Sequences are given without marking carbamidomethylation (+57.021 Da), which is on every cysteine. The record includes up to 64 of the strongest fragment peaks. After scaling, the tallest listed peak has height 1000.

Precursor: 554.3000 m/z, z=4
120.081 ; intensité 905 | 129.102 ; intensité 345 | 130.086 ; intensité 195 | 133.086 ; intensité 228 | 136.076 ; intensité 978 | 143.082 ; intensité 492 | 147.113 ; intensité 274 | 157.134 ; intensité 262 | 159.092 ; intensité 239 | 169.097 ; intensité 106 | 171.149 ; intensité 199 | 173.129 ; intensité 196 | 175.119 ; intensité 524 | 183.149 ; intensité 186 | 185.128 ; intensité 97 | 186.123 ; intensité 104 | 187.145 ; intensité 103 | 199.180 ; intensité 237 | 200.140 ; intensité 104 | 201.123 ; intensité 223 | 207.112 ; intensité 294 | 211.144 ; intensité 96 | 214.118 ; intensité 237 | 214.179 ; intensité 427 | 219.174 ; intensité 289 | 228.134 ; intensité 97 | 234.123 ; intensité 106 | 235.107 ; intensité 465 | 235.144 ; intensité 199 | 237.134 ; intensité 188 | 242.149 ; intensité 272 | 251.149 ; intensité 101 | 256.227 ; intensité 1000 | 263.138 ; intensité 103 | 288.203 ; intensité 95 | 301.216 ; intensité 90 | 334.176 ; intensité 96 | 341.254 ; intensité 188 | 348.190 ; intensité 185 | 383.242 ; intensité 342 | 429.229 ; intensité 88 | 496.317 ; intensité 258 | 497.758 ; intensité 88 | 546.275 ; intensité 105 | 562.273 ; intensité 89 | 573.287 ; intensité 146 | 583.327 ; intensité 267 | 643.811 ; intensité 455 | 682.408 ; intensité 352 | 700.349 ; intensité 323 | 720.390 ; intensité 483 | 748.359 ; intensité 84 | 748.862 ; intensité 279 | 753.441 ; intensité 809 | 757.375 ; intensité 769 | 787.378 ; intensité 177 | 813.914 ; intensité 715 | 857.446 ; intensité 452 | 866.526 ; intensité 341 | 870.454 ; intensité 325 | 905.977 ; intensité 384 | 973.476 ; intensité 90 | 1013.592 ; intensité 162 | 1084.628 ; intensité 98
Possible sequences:
1) (ac)-VVYALLNLYEHHHSAHLR	0.90
Mods: acetylation on the N-terminus; Molecular formula: C102H152N30O26; Theoretical neutral mass: 2213.1494 Da; Precursor error: +9.7 ppm
Peak identities: 136.076 [imm(Y)], 757.375 [y12(2+)], 813.914 [y13(2+)], 175.119 [y1], 720.390 [y6], 643.811 [y10(2+)], 857.446 [y7], 905.977 [y15(2+)], 870.454 [y14(2+)], 700.349 [y11(2+)], 748.862 [y12-NH3(2+)], 583.327 [y5], 348.190 [internal-YAL], 334.176 [internal-VYA], 288.203 [y2], 562.273 [y9(2+)], 497.758 [y8(2+)], 429.229 [y7(2+)], 748.359 [y12-H2O(2+)]

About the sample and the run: The sample was prepared from Homo sapiens. Proteolytic enzyme: trypsin. Tandem mass spectra were obtained by HCD.